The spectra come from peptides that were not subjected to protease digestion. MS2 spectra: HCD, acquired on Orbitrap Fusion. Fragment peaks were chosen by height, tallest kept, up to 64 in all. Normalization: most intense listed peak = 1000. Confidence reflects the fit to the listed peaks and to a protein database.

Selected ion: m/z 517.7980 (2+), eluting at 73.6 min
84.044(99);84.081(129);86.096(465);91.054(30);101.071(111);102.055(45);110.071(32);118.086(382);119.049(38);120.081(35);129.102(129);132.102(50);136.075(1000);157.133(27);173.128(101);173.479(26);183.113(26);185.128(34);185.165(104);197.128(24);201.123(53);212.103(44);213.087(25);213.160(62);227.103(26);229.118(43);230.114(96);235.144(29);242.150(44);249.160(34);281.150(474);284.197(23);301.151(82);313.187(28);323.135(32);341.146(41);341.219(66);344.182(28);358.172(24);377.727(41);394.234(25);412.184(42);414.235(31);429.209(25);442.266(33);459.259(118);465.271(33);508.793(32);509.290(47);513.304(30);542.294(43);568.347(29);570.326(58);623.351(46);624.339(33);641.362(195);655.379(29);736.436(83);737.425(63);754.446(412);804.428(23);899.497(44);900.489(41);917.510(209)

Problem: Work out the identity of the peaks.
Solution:
136.075,Imm-Y
281.150,y2
86.096,Imm-L/I
754.446,b7
118.086,y1
917.510,b8
641.362,b6
101.071,Imm-Q
185.165,a2
84.044,Imm-Q-NH3
230.114,internal-QT
736.436,b7-H2O
301.151,internal-TQA
341.219,b3
737.425,b7-NH3
213.160,b2
570.326,b5
509.290,precursor-NH3++
623.351,b6-H2O
212.103,internal-QT-H2O
242.150,internal-LQ
899.497,b8-H2O
900.489,b8-NH3
185.128,internal-AL
624.339,b6-NH3
465.271,y4
442.266,b4
508.793,precursor-H2O++
414.235,internal-TQAL
313.187,internal-QAL
157.133,internal-AL-CO
394.234,y3
429.209,internal-QTQA
358.172,internal-QTQ
804.428,y7-H2O

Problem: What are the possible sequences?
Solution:
#1 VLQTQALYV: 99%

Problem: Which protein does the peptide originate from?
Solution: HEAT repeat-containing protein 1 (HEATR1, Q9H583), residues 888 to 896.

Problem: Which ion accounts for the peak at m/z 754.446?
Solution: m/z 754.446 is identified as b7, representing the first 7 residues (VLQTQAL), charge 1+.

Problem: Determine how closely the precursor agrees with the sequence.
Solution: Calc. m/z 517.7977, error +0.6 ppm.

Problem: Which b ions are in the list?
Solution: b2, b3, b4, b5, b6, b7 and b8.